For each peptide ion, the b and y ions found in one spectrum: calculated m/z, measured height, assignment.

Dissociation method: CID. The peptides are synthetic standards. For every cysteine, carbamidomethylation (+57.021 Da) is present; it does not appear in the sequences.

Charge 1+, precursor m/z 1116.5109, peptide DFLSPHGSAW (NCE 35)
1001.484, 47 y9; 912.421, 100 b9; 854.416, 12 y8; 841.384, 48 b8; 754.352, 21 b7;
741.331, 25 y7; 697.330, 24 b6; 654.299, 80 y6; 560.271, 1 b5; 557.247, 26 y5;
463.219, 1 b4; 363.166, 2 y3

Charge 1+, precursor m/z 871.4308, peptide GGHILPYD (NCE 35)
757.388, 11 y6; 738.393, 13 b7; 575.330, 3 b6; 507.245, 11 y4; 478.277, 100 b5;
394.161, 4 y3; 365.193, 17 b4; 252.109, 3 b3

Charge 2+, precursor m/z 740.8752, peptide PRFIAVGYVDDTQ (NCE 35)
1334.674, 20 b12; 1233.626, 32 b11; 1227.589, 2 y11; 1118.599, 28 b10; 1080.521, 1 y10;
1003.572, 59 b9; 967.437, 14 y9; 904.504, 58 b8; 896.400, 24 y8; 797.331, 22 y7;
692.349, 2 y12^2+; 684.419, 100 b6; 667.841, 35 b12^2+; 617.317, 34 b11^2+; 585.351, 39 b5;
577.246, 15 y5; 559.803, 13 b10^2+; 514.314, 31 b4; 502.290, 3 b9^2+; 478.178, 8 y4;
452.756, 3 b8^2+; 401.230, 5 b3; 363.151, 4 y3; 254.161, 4 b2; 248.124, 7 y2

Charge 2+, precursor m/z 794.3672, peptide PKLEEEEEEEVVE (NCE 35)
1440.674, 4 b12; 1341.606, 50 b11; 1242.537, 17 b10; 1113.495, 8 b9; 991.410, 1 y8;
984.452, 9 b8; 862.368, 1 y7; 855.409, 13 b7; 733.325, 1 y6; 726.367, 12 b6;
720.841, 39 b12^2+; 671.306, 100 b11^2+; 621.772, 38 b10^2+; 604.282, 1 y5; 597.324, 12 b5;
557.251, 2 b9^2+; 475.240, 1 y4; 468.282, 7 b4; 346.197, 1 y3; 339.239, 1 b3;
247.129, 7 y2

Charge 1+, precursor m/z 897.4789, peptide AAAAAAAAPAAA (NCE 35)
808.431, 68 b11; 737.394, 22 b10; 666.357, 8 b9; 569.304, 100 b8; 542.293, 2 y7;
498.267, 45 b7; 471.256, 2 y6; 427.230, 14 b6; 400.219, 4 y5; 356.193, 5 b5;
329.182, 2 y4; 285.156, 1 b4